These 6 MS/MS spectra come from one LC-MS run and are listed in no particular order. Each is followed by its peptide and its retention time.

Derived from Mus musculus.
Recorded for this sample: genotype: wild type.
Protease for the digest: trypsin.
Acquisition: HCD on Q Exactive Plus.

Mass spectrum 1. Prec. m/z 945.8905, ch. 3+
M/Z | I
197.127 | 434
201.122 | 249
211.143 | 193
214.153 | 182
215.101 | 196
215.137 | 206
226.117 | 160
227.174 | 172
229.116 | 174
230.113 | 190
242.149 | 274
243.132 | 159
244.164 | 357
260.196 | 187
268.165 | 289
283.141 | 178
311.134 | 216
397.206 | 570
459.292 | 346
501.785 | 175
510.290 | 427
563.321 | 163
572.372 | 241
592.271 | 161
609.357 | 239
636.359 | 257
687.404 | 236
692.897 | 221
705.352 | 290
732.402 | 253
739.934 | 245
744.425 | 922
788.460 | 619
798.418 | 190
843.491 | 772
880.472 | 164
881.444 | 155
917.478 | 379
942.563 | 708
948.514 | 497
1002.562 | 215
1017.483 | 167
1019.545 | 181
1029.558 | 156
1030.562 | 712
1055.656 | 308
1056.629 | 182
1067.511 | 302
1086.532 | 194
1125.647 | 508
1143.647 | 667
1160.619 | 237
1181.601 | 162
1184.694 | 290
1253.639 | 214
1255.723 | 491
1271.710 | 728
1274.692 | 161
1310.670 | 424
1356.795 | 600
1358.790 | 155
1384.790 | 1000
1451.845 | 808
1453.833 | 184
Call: FSIIRN[Deamidated]GQLIQLPVAEIVVGDIAQIK (0.85)
Fragment ions: 197.127 -> int(PV), 201.122 -> int(SI), 211.143 -> int(LP), 214.153 -> int(QL-CO), 215.137 -> int(EI-CO), 227.174 -> int(II), 229.116 -> int(DI), 242.149 -> int(QL), 243.132 -> int(EI), 260.196 -> y2, 268.165 -> int(PVA), 397.206 -> int(PVAE), 459.292 -> y4, 510.290 -> int(PVAEI), 563.321 -> b10-H2O 2+, 572.372 -> y5, 609.357 -> int(PVAEIV), 636.359 -> b11 2+, 687.404 -> y6, 692.897 -> b12 2+, 732.402 -> b6, 744.425 -> y7, 843.491 -> y8, 917.478 -> b8, 942.563 -> y9, 1030.562 -> b9, 1055.656 -> y10, 1125.647 -> b10-H2O, 1143.647 -> b10, 1184.694 -> y11, 1255.723 -> y12, 1271.710 -> b11, 1356.795 -> a12, 1384.790 -> b12, 1451.845 -> y14
Elution time: 165.7 minutes

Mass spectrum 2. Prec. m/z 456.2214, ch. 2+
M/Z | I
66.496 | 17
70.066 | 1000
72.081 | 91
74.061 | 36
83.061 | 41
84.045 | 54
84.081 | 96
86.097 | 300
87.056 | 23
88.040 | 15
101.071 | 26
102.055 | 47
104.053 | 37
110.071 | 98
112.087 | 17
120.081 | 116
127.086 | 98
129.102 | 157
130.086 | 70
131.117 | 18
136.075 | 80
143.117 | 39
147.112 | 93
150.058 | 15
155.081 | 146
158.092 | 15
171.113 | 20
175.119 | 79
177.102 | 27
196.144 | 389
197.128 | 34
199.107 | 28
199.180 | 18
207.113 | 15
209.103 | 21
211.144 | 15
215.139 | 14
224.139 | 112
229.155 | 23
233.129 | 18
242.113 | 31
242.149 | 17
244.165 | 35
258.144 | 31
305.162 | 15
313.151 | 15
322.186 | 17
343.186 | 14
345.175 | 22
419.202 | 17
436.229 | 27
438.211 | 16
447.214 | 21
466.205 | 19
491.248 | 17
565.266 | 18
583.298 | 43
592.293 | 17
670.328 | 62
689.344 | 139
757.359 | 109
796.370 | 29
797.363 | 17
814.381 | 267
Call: PGSSFNFR (0.99)
Fragment ions: 70.066 -> imm(P), 87.056 -> imm(N), 112.087 -> imm(R-NH3), 120.081 -> imm(F), 127.086 -> a2, 155.081 -> b2, 158.092 -> y1-NH3, 175.119 -> y1, 242.113 -> b3, 305.162 -> y2-NH3, 322.186 -> y2, 419.202 -> y3-NH3, 436.229 -> y3, 447.214 -> parent-H2O 2+, 583.298 -> y4, 670.328 -> y5, 757.359 -> y6, 796.370 -> y7-H2O, 797.363 -> y7-NH3, 814.381 -> y7
Elution time: 58.2 minutes

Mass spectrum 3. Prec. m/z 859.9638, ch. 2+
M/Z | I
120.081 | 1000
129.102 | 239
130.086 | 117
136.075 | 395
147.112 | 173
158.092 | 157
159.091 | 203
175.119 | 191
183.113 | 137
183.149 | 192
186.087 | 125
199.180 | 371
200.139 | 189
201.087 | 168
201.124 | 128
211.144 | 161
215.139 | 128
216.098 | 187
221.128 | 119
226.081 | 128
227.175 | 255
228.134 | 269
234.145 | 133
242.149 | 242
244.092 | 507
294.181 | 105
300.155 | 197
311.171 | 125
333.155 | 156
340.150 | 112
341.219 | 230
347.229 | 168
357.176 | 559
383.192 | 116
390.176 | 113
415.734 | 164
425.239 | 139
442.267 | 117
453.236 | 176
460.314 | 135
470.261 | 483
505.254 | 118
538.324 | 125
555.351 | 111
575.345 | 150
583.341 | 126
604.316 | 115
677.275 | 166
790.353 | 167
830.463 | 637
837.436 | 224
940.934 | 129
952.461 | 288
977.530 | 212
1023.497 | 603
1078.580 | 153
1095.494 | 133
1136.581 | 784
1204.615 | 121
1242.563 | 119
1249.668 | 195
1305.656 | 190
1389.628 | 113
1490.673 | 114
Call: LLNEIIADFDDLLSK (0.99)
Fragment ions: 120.081 -> imm(F), 129.102 -> y1-H2O, 130.086 -> y1-NH3, 147.112 -> y1, 199.180 -> a2, 227.175 -> b2, 234.145 -> y2, 300.155 -> int(IAD), 341.219 -> b3, 347.229 -> y3, 357.176 -> int(LNE), 442.267 -> a4, 453.236 -> b4-NH3, 460.314 -> y4, 470.261 -> b4, 555.351 -> a5, 575.345 -> y5, 583.341 -> b5, 837.436 -> y7, 952.461 -> y8, 1023.497 -> y9, 1136.581 -> y10, 1249.668 -> y11
Elution time: 168.3 minutes

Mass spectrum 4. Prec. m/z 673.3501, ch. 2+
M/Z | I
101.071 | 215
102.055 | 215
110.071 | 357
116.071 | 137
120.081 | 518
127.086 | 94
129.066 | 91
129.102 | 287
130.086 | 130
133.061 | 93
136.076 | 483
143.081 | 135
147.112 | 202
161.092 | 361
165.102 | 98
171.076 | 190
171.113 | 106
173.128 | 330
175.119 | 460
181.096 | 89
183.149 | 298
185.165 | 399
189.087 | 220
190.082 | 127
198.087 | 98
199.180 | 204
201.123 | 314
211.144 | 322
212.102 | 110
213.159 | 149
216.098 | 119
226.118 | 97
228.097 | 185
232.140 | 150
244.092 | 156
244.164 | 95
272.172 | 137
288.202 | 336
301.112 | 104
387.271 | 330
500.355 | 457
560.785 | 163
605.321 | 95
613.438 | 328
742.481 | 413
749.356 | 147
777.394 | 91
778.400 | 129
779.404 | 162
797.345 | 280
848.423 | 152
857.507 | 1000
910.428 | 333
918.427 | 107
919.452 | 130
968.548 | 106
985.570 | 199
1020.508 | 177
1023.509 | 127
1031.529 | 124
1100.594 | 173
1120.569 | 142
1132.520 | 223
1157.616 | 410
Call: TSGN[Deamidated]QDEILVIR (0.98)
Fragment ions: 101.071 -> imm(Q), 102.055 -> imm(E), 161.092 -> a2, 171.076 -> b2-H2O, 175.119 -> y1, 189.087 -> b2, 228.097 -> b3-H2O, 288.202 -> y2, 301.112 -> int(GN[Deamidated]Q), 387.271 -> y3, 500.355 -> y4, 613.438 -> y5, 742.481 -> y6, 857.507 -> y7, 968.548 -> y8-NH3, 985.570 -> y8, 1100.594 -> y9, 1157.616 -> y10
Elution time: 89.3 minutes

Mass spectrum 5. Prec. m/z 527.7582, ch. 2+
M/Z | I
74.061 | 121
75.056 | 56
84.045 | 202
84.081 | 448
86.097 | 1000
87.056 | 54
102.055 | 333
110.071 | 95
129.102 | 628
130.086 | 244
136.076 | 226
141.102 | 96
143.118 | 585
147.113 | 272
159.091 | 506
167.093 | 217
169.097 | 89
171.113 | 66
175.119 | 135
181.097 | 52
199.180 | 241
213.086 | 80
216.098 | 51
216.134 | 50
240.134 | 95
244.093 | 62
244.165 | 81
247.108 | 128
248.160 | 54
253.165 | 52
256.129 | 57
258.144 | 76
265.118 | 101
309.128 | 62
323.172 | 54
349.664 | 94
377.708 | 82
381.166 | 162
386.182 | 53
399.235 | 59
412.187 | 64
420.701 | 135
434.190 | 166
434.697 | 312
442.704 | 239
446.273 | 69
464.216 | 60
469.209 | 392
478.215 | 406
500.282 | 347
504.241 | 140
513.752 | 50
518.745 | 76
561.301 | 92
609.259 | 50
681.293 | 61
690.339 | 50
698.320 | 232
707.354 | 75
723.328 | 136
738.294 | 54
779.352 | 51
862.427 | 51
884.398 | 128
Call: GIWH[Carbamidomethyl]NNEK (0.90)
Fragment ions: 84.045 -> imm(E-H2O), 84.081 -> imm(K-NH3), 86.097 -> imm(L/I), 87.056 -> imm(N), 102.055 -> imm(E), 110.071 -> imm(H), 129.102 -> y1-H2O, 130.086 -> y1-NH3, 143.118 -> a2, 147.113 -> y1, 159.091 -> imm(W), 171.113 -> b2, 258.144 -> y2-H2O, 349.664 -> y5 2+, 434.190 -> y6-NH3 2+, 442.704 -> y6 2+, 504.241 -> y4, 681.293 -> y5-NH3, 698.320 -> y5, 779.352 -> b6, 884.398 -> y6
Elution time: 32.1 minutes

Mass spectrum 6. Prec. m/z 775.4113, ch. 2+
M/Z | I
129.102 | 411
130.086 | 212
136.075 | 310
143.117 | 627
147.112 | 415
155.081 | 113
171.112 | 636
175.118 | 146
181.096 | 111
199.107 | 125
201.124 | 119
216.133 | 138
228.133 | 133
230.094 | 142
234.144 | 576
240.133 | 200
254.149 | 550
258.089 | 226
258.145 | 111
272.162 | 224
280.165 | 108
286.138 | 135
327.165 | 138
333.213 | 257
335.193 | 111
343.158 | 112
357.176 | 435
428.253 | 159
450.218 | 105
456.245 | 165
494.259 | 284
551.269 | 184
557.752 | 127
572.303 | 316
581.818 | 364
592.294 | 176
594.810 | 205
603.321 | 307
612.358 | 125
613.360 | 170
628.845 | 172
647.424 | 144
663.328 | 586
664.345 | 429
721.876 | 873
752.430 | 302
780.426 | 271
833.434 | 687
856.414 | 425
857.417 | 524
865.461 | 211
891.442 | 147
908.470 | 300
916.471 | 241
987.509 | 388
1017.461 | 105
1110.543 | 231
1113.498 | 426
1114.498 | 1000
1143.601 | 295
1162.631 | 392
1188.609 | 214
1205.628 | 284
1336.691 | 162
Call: AVSSPTVSR[Deamidated]LTDTSK (0.90)
Fragment ions: 129.102 -> y1-H2O, 130.086 -> y1-NH3, 143.117 -> a2, 147.112 -> y1, 171.112 -> b2, 216.133 -> y2-H2O, 234.144 -> y2, 240.133 -> b3-H2O, 258.145 -> b3, 286.138 -> int(SPT), 327.165 -> b4-H2O, 335.193 -> y3, 450.218 -> y4, 551.269 -> y5, 594.810 -> y11-NH3 2+, 603.321 -> y11 2+, 664.345 -> y6, 891.442 -> y8-NH3, 908.470 -> y8, 1188.609 -> y11-NH3, 1205.628 -> y11
Elution time: 65.2 minutes